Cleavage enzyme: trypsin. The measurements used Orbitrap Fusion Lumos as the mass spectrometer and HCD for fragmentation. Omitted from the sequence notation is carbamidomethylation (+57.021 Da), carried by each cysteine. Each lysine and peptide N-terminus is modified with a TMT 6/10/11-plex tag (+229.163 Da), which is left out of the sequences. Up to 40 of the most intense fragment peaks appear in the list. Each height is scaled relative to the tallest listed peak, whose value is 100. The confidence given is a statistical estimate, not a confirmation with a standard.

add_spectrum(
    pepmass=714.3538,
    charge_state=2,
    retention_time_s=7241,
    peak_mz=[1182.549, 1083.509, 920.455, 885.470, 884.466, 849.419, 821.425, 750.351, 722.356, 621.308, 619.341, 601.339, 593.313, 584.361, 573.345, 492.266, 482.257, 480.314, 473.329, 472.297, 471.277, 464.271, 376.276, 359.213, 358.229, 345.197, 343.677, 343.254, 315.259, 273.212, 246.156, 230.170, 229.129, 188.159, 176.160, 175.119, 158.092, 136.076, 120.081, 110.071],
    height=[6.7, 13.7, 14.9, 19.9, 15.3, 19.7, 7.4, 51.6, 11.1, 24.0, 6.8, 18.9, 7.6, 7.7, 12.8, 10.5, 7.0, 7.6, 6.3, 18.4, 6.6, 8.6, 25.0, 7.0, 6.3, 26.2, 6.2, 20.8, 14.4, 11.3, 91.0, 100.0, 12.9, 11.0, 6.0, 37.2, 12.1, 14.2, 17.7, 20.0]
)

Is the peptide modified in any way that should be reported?
Yes, as follows: deamidation on N1.

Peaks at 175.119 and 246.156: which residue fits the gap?
Measured gap 71.037 versus residue mass 71.037: a match to alanine (A).

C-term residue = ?
It is arginine (R).

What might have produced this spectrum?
{"N(deam)FEEVAFDAR": 0.99}

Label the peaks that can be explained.
120.081 is F immonium, 158.092 is y1-NH3, 175.119 is y1, 229.129 is y2-NH3, 230.170 is whole tag, 246.156 is y2, 345.197 is b1, 464.271 is a2, 492.266 is b2, 593.313 is a3, 621.308 is b3, 722.356 is a4, 750.351 is b4, 821.425 is a5, 849.419 is b5, 920.455 is b6, 1083.509 is y9, 1182.549 is b8